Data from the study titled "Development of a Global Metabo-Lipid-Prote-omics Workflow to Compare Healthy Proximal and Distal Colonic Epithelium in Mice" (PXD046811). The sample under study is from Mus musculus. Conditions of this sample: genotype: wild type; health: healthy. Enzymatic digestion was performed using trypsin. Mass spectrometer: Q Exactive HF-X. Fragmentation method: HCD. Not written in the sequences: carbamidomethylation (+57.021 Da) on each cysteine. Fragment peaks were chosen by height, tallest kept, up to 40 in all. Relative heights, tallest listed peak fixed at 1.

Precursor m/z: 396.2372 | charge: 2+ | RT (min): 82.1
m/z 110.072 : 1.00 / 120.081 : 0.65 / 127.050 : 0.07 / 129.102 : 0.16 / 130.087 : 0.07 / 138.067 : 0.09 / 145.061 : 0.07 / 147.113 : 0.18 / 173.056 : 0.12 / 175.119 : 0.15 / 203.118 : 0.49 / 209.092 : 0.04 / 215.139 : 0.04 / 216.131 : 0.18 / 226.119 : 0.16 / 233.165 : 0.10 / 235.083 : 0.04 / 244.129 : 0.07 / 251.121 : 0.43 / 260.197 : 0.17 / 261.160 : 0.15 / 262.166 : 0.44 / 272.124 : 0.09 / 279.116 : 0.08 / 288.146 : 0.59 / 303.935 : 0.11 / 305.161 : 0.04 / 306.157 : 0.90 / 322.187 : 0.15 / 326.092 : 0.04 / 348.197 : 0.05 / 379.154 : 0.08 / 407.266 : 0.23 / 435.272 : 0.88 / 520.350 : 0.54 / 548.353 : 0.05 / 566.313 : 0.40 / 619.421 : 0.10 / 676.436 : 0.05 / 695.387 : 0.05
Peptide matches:
  DGVLFLK, 99%
Theoretical neutral mass: 790.4589 Da | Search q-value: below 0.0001 | Source protein: Beta-1,4-mannosyl-glycoprotein 4-beta-N-acetylglucosaminyltransferase (Mgat3, Q10470) | Location: 329-335 | Protein's organism: Mus musculus
Labelled peaks: imm F at 120.081, y1-H2O+ at 129.102, y1-NH3+ at 130.087, a2+ at 145.061, y1+ at 147.113, b2+ at 173.056, a3+ at 244.129, y2+ at 260.197, b3+ at 272.124, y3+ at 407.266, y4+ at 520.350, y5+ at 619.421, y6+ at 676.436